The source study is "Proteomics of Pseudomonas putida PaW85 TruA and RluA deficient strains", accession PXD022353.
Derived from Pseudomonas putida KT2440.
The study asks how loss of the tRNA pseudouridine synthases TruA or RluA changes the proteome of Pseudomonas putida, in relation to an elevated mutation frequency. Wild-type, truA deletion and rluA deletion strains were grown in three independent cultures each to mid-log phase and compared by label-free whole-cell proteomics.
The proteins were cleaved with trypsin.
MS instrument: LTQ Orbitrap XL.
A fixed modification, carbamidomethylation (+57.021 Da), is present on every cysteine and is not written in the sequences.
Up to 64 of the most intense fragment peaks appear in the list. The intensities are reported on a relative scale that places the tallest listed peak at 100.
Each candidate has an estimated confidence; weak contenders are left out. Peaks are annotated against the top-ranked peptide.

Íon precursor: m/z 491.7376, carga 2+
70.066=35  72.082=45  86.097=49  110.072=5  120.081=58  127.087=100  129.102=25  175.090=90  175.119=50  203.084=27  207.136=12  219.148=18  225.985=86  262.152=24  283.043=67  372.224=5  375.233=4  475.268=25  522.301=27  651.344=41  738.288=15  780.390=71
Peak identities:
y1: 175.119
y2: 262.152
y3: 375.233
y4: 522.301
y5: 651.344
y6: 780.390
b2: 203.084
a2: 175.090
imm. L/I: 86.097
imm. F: 120.081
Assignment: AMEEFLSR (0.99)
Elemental formula: C42H67N11O14S
Explained intensity: 50%
Cleavages seen: 6 of 7
Species: Pseudomonas putida
Observed mass: 981.461 Da